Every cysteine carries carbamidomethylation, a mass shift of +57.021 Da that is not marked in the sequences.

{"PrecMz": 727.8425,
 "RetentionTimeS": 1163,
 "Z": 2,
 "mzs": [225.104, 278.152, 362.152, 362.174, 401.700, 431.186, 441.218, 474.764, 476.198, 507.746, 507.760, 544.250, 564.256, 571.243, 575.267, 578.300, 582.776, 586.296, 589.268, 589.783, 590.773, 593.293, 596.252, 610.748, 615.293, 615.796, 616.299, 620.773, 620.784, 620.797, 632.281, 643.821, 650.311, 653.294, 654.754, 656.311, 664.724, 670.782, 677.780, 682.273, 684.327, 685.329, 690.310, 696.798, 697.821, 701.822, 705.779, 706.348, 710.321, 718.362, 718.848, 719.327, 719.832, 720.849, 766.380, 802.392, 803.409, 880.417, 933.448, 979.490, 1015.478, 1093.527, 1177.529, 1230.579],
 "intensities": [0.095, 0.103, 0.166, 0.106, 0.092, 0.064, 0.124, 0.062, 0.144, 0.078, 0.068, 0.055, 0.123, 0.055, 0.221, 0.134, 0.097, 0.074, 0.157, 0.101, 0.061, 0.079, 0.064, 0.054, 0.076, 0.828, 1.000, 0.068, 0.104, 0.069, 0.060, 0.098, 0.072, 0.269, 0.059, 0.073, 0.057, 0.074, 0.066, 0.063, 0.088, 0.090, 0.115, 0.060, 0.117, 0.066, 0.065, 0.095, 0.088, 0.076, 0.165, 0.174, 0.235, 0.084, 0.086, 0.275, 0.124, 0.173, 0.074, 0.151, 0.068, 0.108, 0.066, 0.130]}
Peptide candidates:
* SHHNVGGLPDYMK, 0.99
Modifications: none | Formula: C63H95N19O19S | Monoisotopic mass: 1453.6772 Da | Precursor mass error: -4.7 ppm | Matched intensity: 60% | Bonds covered: 10 of 12 | From protein: GMP synthase [glutamine-hydrolyzing] (guaA, A0A1G5E7M4) | Residues: 341-353 | Order not shown by the fragments: P9-D10, M12-K13
Fragment assignments: y2 278.152, b3 362.152, b8^2 401.700, y3 441.218, b4 476.198, b10^2 507.746, b5 575.267, b11^2 589.268, y11^2 615.796, y11^2+i 616.299, b6 632.281, y5 653.294, y12^2 684.327, prec-H2O^2 718.848, prec-NH3^2 719.327, prec-NH3^2+i 719.832, y6 766.380, b8 802.392, y8 880.417, y9 979.490, y10 1093.527, b11 1177.529, y11 1230.579

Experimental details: Source species: Flavobacterium sp. F52. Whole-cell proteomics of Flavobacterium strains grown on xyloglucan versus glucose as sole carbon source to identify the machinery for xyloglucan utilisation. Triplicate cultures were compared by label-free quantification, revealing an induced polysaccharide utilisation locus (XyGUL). Recorded for this sample: material: whole cells; medium: minimal A medium with glucose. Digestion enzyme: trypsin. Data acquired on Orbitrap Fusion.